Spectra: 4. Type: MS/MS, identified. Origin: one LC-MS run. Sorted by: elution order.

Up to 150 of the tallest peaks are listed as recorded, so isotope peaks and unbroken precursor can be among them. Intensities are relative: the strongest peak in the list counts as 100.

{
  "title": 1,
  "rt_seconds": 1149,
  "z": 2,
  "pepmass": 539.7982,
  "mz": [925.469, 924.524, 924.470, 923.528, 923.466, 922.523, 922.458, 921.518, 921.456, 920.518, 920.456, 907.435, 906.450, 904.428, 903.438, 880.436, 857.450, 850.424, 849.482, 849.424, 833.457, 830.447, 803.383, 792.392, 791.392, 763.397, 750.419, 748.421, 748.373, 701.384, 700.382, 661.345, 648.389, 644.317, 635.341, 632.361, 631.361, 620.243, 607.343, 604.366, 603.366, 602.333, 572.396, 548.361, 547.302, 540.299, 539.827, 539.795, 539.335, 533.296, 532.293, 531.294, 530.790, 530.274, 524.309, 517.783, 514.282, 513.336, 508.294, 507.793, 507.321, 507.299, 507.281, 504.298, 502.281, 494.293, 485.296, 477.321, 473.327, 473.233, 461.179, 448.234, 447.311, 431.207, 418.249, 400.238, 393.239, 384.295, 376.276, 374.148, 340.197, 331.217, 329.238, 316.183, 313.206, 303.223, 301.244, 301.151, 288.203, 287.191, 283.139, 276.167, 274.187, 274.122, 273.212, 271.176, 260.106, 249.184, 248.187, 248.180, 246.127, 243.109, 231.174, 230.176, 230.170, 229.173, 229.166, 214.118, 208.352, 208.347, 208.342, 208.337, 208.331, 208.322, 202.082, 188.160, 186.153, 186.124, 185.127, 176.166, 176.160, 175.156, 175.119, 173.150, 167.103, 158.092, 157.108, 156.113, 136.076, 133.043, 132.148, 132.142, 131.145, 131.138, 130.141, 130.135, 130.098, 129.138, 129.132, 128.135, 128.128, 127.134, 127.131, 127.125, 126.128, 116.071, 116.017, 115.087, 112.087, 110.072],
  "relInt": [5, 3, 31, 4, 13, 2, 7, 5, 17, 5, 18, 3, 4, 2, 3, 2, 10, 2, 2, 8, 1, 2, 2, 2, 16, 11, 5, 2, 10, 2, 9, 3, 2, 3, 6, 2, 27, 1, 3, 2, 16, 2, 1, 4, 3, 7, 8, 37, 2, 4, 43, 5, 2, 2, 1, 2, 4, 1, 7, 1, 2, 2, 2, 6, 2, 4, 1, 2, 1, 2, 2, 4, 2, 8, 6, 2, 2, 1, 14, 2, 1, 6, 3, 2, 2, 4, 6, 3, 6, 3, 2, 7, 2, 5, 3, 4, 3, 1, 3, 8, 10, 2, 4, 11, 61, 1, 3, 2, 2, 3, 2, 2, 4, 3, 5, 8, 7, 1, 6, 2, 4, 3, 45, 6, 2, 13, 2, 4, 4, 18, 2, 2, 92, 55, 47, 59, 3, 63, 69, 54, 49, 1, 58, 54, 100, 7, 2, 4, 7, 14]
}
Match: (+229.16)-TSNVC(+57.02)IR [99%]
Bond coverage: 6 of 6; Taxon: Homo sapiens
Identified fragments: 175.119 -> y1; 288.203 -> y2; 448.234 -> y3; 547.302 -> y4; 661.345 -> y5; 748.373 -> y6; 331.217 -> b1; 418.249 -> b2; 532.293 -> b3; 631.361 -> b4; 791.392 -> b5; 157.108 -> y1-H2O; 158.092 -> y1-NH3; 271.176 -> y2-NH3; 431.207 -> y3-NH3; 530.274 -> y4-NH3; 644.317 -> y5-NH3; 400.238 -> b2-H2O; 514.282 -> b3-H2O; 303.223 -> a1; 504.298 -> a3; 603.366 -> a4; 763.397 -> a5; 530.790 -> p-H2O(2+); 539.795 -> p(2+); 283.139 -> int(SNV-H2O); 301.151 -> int(SNV); 374.148 -> int(NVC(+57.02)); 461.179 -> int(SNVC(+57.02)); 112.087 -> imm(R-NH3); 133.043 -> imm(C(cam)); 230.170 -> intact tag; 126.128 -> reporter; 127.125 -> reporter; 127.131 -> reporter; 127.134 -> reporter; 128.128 -> reporter; 128.135 -> reporter; 129.132 -> reporter; 129.138 -> reporter; 130.135 -> reporter; 130.141 -> reporter; 131.138 -> reporter; 131.145 -> reporter; 132.142 -> reporter iso1; 132.148 -> reporter iso1; 231.174 -> intact tag iso1; 533.296 -> b3 iso1; 540.299 -> p(2+) iso1; 604.366 -> a4 iso1; 632.361 -> b4 iso1; 792.392 -> b5 iso1

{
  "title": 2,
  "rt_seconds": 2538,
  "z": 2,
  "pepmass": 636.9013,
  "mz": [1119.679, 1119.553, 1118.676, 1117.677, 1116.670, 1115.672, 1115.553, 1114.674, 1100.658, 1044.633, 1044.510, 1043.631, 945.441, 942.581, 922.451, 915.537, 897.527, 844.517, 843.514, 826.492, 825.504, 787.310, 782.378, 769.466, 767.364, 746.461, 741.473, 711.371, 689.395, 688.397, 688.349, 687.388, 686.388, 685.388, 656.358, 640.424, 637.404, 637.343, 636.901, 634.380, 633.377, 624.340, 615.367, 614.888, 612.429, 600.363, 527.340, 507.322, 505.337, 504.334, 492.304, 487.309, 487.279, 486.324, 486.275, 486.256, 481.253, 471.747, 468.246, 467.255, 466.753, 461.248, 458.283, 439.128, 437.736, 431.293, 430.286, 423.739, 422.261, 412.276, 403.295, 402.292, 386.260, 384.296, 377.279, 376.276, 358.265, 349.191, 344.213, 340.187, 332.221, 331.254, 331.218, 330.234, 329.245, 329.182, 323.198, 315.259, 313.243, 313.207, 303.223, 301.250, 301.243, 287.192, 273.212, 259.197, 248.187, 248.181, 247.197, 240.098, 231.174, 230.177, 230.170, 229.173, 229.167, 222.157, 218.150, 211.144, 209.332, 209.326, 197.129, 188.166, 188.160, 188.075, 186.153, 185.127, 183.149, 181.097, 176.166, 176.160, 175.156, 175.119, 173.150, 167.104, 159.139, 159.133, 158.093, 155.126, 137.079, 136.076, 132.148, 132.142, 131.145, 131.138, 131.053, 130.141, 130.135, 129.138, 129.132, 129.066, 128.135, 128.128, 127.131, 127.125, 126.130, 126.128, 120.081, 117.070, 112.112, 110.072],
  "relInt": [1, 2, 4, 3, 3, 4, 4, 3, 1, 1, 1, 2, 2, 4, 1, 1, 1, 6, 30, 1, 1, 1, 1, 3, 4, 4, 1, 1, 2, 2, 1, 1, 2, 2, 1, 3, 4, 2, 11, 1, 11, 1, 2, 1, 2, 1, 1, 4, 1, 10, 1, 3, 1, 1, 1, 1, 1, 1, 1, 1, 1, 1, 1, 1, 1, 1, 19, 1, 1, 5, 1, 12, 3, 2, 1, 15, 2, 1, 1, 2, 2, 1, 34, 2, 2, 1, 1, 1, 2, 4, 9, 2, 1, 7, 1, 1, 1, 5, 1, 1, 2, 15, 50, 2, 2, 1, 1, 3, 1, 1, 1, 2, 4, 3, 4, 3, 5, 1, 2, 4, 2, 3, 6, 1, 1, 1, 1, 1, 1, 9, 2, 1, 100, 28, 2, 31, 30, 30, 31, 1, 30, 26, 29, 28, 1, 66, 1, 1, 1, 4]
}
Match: (+229.16)-TVPIEQK(+229.16) [99%]
Bond coverage: 6 of 6; Taxon: Homo sapiens
Identified fragments: 376.276 -> y1; 504.334 -> y2; 633.377 -> y3; 746.461 -> y4; 843.514 -> y5; 422.261 -> y5(2+); 942.581 -> y6; 331.218 -> b1; 430.286 -> b2; 527.340 -> b3; 640.424 -> b4; 769.466 -> b5; 897.527 -> b6; 358.265 -> y1-H2O; 486.324 -> y2-H2O; 487.309 -> y2-NH3; 615.367 -> y3-H2O; 825.504 -> y5-H2O; 826.492 -> y5-NH3; 412.276 -> b2-H2O; 303.223 -> a1; 402.292 -> a2; 612.429 -> a4; 741.473 -> a5; 636.901 -> p(2+); 183.149 -> int(PI-CO); 197.129 -> int(VP); 211.144 -> int(PI); 340.187 -> int(PIE); 468.246 -> int(PIEQ); 230.170 -> intact tag; 126.128 -> reporter; 126.130 -> reporter; 127.125 -> reporter; 127.131 -> reporter; 128.128 -> reporter; 128.135 -> reporter; 129.132 -> reporter; 129.138 -> reporter; 130.135 -> reporter; 130.141 -> reporter; 131.138 -> reporter; 131.145 -> reporter; 132.142 -> reporter iso1; 132.148 -> reporter iso1; 231.174 -> intact tag iso1; 332.221 -> b1 iso1; 377.279 -> y1 iso1; 403.295 -> a2 iso1; 431.293 -> b2 iso1; 505.337 -> y2 iso1; 634.380 -> y3 iso1; 637.404 -> p(2+) iso1; 844.517 -> y5 iso1

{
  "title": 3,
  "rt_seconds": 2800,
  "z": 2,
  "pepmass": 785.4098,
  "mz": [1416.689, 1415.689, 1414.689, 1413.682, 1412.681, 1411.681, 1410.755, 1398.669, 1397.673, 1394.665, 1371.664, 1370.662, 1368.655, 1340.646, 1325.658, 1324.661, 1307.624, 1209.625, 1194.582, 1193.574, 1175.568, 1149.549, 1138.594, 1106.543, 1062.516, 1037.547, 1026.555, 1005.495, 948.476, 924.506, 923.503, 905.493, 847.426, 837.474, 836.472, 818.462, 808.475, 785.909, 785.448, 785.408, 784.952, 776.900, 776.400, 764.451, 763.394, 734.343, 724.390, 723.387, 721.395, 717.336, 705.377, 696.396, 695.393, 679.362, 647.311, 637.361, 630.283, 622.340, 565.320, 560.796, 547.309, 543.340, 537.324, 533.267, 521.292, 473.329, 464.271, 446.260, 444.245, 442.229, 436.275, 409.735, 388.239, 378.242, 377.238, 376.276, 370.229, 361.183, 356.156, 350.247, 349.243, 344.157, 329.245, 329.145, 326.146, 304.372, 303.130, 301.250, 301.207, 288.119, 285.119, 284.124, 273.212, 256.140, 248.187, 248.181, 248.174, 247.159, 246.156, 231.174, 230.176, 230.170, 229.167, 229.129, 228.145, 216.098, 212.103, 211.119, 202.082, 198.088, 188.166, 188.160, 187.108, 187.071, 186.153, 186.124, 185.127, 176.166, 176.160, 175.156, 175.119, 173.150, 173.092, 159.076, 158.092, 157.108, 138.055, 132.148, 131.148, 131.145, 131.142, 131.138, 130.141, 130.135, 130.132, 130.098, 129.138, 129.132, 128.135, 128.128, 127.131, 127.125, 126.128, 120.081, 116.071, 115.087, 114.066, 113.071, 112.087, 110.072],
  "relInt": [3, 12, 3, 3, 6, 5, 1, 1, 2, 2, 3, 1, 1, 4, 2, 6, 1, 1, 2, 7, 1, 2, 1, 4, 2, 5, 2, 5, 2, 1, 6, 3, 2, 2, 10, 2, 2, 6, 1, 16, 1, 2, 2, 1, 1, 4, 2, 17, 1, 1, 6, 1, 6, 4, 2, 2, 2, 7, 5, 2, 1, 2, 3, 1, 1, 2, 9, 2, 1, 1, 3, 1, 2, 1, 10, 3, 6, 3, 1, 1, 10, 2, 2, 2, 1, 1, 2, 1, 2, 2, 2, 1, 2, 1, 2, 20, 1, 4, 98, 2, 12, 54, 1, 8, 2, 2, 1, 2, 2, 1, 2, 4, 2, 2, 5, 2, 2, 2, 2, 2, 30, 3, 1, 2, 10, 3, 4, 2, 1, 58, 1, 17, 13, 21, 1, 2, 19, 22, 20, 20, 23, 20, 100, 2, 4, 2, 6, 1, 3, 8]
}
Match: (+229.16)-FSTGTLSNTADAR [99%]
Bond coverage: 12 of 12; Taxon: Homo sapiens
Identified fragments: 175.119 -> y1; 246.156 -> y2; 361.183 -> y3; 533.267 -> y5; 647.311 -> y6; 734.343 -> y7; 847.426 -> y8; 948.476 -> y9; 1005.495 -> y10; 1106.543 -> y11; 1193.574 -> y12; 377.238 -> b1; 464.271 -> b2; 565.320 -> b3; 622.340 -> b4; 723.387 -> b5; 836.472 -> b6; 923.503 -> b7; 1037.547 -> b8; 1138.594 -> b9; 1209.625 -> b10; 1324.661 -> b11; 157.108 -> y1-H2O; 158.092 -> y1-NH3; 228.145 -> y2-H2O; 229.129 -> y2-NH3; 344.157 -> y3-NH3; 630.283 -> y6-NH3; 1175.568 -> y12-H2O; 446.260 -> b2-H2O; 547.309 -> b3-H2O; 705.377 -> b5-H2O; 818.462 -> b6-H2O; 905.493 -> b7-H2O; 1307.624 -> b11-NH3; 349.243 -> a1; 436.275 -> a2; 537.324 -> a3; 695.393 -> a5; 808.475 -> a6; 776.400 -> p-H2O(2+); 785.408 -> p(2+); 159.076 -> int(TG); 173.092 -> int(TA); 187.071 -> int(AD); 198.088 -> int(NT-H2O); 202.082 -> int(SN); 216.098 -> int(NT); 285.119 -> int(SNT-H2O); 288.119 -> int(TAD); 303.130 -> int(SNT); 112.087 -> imm(R-NH3); 120.081 -> imm(F); 230.170 -> intact tag; 126.128 -> reporter; 127.125 -> reporter; 127.131 -> reporter; 128.128 -> reporter; 128.135 -> reporter; 129.132 -> reporter; 129.138 -> reporter; 130.132 -> reporter; 130.135 -> reporter; 130.141 -> reporter; 131.138 -> reporter; 131.142 -> reporter; 131.145 -> reporter; 131.148 -> reporter; 132.148 -> reporter iso1; 231.174 -> intact tag iso1; 247.159 -> y2 iso1; 350.247 -> a1 iso1; 378.242 -> b1 iso1; 696.396 -> a5 iso1; 724.390 -> b5 iso1; 776.900 -> p-H2O(2+) iso1; 785.909 -> p(2+) iso1; 837.474 -> b6 iso1; 924.506 -> b7 iso1; 1194.582 -> y12 iso1; 1325.658 -> b11 iso1

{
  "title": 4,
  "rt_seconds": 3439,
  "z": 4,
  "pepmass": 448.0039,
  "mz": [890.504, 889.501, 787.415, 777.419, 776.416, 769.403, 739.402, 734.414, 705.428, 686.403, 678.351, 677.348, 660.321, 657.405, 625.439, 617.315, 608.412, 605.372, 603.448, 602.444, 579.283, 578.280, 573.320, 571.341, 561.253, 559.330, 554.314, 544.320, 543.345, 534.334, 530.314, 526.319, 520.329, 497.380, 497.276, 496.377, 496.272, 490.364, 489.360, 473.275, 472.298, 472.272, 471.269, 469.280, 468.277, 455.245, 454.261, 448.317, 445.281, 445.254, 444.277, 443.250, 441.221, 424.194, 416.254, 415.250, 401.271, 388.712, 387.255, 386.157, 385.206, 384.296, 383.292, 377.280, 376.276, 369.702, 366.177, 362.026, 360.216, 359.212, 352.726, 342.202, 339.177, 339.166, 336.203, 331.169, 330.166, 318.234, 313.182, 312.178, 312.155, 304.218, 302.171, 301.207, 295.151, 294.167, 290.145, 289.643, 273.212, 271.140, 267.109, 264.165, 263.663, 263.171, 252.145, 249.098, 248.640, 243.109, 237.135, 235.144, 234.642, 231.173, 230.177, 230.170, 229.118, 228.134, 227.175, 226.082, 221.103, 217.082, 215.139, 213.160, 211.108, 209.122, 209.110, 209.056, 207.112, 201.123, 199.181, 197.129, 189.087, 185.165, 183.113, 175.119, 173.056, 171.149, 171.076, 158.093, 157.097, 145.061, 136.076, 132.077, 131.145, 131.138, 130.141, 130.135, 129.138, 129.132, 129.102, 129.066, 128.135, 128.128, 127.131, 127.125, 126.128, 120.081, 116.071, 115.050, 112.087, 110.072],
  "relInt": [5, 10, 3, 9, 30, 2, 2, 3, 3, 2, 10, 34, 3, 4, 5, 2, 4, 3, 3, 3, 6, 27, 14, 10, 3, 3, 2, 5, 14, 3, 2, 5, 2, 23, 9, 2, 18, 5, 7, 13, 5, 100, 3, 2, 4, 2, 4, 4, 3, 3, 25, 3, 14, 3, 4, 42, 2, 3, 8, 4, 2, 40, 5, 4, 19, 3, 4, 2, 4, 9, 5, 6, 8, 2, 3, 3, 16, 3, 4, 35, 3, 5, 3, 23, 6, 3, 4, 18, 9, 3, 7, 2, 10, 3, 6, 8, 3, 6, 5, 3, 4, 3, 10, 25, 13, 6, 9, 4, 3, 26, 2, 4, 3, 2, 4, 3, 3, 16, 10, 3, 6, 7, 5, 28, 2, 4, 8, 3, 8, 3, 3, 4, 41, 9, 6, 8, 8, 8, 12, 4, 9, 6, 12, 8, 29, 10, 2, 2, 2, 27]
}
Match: (+229.16)-ANGVTDLLVVHEHR [99%]
Bond coverage: 12 of 13; Taxon: Homo sapiens
Identified fragments: 175.119 -> y1; 312.178 -> y2; 441.221 -> y3; 578.280 -> y4; 289.643 -> y4(2+); 677.348 -> y5; 339.177 -> y5(2+); 776.416 -> y6; 388.712 -> y6(2+); 889.501 -> y7; 445.254 -> y7(2+); 301.207 -> b1; 415.250 -> b2; 472.272 -> b3; 571.341 -> b4; 787.415 -> b6; 158.093 -> y1-NH3; 294.167 -> y2-H2O; 295.151 -> y2-NH3; 424.194 -> y3-NH3; 561.253 -> y4-NH3; 660.321 -> y5-NH3; 454.261 -> b3-H2O; 455.245 -> b3-NH3; 554.314 -> b4-NH3; 769.403 -> b6-H2O; 273.212 -> a1; 387.255 -> a2; 444.277 -> a3; 543.345 -> a4; 129.102 -> int(GV-CO); 157.097 -> int(GV); 183.113 -> int(VT-H2O); 185.165 -> int(LV-CO); 189.087 -> int(TD-CO); 199.181 -> int(LL-CO); 201.123 -> int(VT); 213.160 -> int(LV); 217.082 -> int(TD); 227.175 -> int(LL); 229.118 -> int(DL); 237.135 -> int(VH); 249.098 -> int(HE-H2O); 267.109 -> int(HE); 271.140 -> int(NGV); 312.155 -> int(TDL-H2O); 330.166 -> int(TDL); 336.203 -> int(VVH); 342.202 -> int(DLL); 366.177 -> int(VHE); 443.250 -> int(TDLL); 110.072 -> imm(H); 112.087 -> imm(R-NH3); 230.170 -> intact tag; 126.128 -> reporter; 127.125 -> reporter; 127.131 -> reporter; 128.128 -> reporter; 128.135 -> reporter; 129.132 -> reporter; 129.138 -> reporter; 130.135 -> reporter; 130.141 -> reporter; 131.138 -> reporter; 131.145 -> reporter; 231.173 -> intact tag iso1; 290.145 -> y4(2+) iso1; 313.182 -> y2 iso1; 331.169 -> int(TDL) iso1; 416.254 -> b2 iso1; 445.281 -> a3 iso1; 473.275 -> b3 iso1; 579.283 -> y4 iso1; 678.351 -> y5 iso1; 777.419 -> y6 iso1; 890.504 -> y7 iso1

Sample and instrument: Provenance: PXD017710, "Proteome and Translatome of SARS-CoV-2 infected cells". Sample species: Homo sapiens. The sample: run type: fraction series; material: cells; fraction: 4. Peptides were produced with trypsin as the protease. Acquired on Q Exactive HF with HCD.